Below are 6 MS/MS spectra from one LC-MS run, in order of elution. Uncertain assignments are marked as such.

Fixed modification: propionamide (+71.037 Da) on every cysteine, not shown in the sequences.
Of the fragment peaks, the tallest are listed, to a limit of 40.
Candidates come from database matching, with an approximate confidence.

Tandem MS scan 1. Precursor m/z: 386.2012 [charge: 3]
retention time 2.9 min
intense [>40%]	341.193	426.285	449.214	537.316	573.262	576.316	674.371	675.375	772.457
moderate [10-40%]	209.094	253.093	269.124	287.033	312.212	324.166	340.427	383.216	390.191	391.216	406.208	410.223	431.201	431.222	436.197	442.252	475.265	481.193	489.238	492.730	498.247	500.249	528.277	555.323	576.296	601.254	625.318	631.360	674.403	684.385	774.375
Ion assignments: no assignments
Proposed peptide: no confident match
Measured neutral mass: 1155.582 Da

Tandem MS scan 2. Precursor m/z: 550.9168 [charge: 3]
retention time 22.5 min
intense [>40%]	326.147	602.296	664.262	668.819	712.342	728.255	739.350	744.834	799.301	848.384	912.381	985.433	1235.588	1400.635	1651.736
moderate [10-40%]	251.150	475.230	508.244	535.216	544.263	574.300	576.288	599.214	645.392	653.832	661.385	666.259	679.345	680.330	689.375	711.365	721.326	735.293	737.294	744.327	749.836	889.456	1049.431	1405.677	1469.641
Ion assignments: no assignments
Proposed peptide: not identified
Measured neutral mass: 1649.729 Da

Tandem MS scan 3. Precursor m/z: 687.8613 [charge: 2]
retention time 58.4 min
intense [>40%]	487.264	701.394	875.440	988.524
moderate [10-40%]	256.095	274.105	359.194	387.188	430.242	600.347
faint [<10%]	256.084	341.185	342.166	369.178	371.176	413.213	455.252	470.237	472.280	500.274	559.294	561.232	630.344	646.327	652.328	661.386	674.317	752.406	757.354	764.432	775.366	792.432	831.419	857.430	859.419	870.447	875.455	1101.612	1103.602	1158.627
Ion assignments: no assignments
Proposed peptide: unassigned
Measured neutral mass: 1373.708 Da

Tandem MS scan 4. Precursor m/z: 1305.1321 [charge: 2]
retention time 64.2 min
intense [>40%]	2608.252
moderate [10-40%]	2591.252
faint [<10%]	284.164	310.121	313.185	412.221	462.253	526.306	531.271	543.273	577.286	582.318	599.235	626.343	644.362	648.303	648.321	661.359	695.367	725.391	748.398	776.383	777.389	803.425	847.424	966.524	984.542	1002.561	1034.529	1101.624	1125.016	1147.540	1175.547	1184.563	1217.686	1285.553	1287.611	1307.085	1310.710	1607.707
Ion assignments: no assignments
Proposed peptide: unknown
Measured neutral mass: 2608.250 Da
Several fragments fit a peptide of similar m/z: IQTSLTSASLGSADENSVAQADDSLK [z=2] - 462.253 (y4); 577.286 (y5); 644.362 (b6); 648.321 (y6); 776.383 (y7)

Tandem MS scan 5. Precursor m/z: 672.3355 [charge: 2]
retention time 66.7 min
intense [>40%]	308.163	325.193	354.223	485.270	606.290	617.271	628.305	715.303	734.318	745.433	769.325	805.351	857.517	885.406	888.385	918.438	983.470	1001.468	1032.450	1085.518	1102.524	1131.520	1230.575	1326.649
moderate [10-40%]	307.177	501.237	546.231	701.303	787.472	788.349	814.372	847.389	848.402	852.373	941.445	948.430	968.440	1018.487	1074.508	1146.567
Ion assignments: 1032.450 (y8); 715.303 (y5); 885.406 (y7); 1131.520 (y9); 968.440 (y8-CH4SO); 814.372 (y6)
Proposed peptide: VLVM(ox)AVYDFDR (confidence 90%)
Measured neutral mass: 1342.656 Da; Order taken from the database: V1-L2, Y7-R11

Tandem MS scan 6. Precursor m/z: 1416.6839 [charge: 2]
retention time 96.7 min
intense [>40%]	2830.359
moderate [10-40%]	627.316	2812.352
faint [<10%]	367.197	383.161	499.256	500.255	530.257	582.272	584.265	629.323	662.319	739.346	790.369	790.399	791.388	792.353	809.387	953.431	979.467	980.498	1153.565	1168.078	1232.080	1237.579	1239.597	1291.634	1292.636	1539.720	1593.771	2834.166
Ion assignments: no assignments
Proposed peptide: unidentified
Measured neutral mass: 2831.353 Da

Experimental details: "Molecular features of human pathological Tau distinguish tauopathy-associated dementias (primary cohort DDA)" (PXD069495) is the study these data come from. This sample is of Homo sapiens origin. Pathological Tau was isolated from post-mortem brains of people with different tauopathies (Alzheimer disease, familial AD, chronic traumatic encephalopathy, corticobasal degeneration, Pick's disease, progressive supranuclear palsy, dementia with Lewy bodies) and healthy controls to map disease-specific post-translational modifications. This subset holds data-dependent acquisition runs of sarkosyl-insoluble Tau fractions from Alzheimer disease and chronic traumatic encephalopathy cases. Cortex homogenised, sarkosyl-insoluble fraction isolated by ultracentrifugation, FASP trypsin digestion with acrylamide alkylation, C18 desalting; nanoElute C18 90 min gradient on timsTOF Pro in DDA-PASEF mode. Sample details: material: cerebral cortex; clinical group: Alzheimer disease; extract: sarkosyl-insoluble fraction. Digestion enzyme: trypsin. Run on timsTOF Pro.